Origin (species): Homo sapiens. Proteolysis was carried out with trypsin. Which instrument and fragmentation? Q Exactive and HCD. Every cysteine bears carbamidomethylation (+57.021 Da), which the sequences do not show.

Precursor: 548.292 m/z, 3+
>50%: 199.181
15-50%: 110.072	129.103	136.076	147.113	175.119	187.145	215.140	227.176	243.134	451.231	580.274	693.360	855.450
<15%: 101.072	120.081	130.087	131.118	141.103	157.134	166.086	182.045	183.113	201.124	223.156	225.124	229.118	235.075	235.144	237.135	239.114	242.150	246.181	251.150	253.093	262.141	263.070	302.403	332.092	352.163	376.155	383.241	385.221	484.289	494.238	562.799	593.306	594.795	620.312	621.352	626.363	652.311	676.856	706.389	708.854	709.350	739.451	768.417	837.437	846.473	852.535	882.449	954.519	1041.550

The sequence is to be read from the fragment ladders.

Precursor (3+) at m/z 548.292: neutral mass 1641.854 Da.

We read the y series from the C-terminus, starting from water plus a proton (19.018):
y1 147.113: +128.095 = K
y2 246.181: +99.068 = V
y3 383.241: +137.060 = H
y4 484.289: +101.048 = T
y5 621.352: +137.063 = H
y6 768.417: +147.065 = F
y7 855.450: +87.033 = S
y8 954.519: +99.069 = V
y9 1041.550: +87.031 = S
Interval from the last y ion to the full peptide (MH+): 601.31 = an unresolved gap

Together the steps give [601.31 Da]SVSFHTHVK, with each open stretch written as its mass.

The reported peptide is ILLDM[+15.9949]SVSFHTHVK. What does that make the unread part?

601.31 = ILLDM[+15.9949] (calculated 601.315)
Total: 1641.855 Da calculated, 1641.854 Da from the precursor.

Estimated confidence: firm
Peak identities:
147.113 y1
246.181 y2
383.241 y3
484.289 y4
621.352 y5
768.417 y6
855.450 y7
954.519 y8
1041.550 y9
594.795 y10^2+
652.311 y11^2+
708.854 y12^2+
227.176 b2
129.103 y1-H2O
130.087 y1-NH3
837.437 y7-H2O
562.799 y10-CH4SO^2+
620.312 y11-CH4SO^2+
676.856 y12-CH4SO^2+
199.181 a2
201.124 internal LD-CO
229.118 internal LD
235.075 internal M[+15.9949]S
237.135 internal HV
239.114 internal HT
263.070 internal DM[+15.9949]
376.155 internal LDM[+15.9949]
110.072 imm. H
120.081 imm. F
709.350 y12^2+ isotope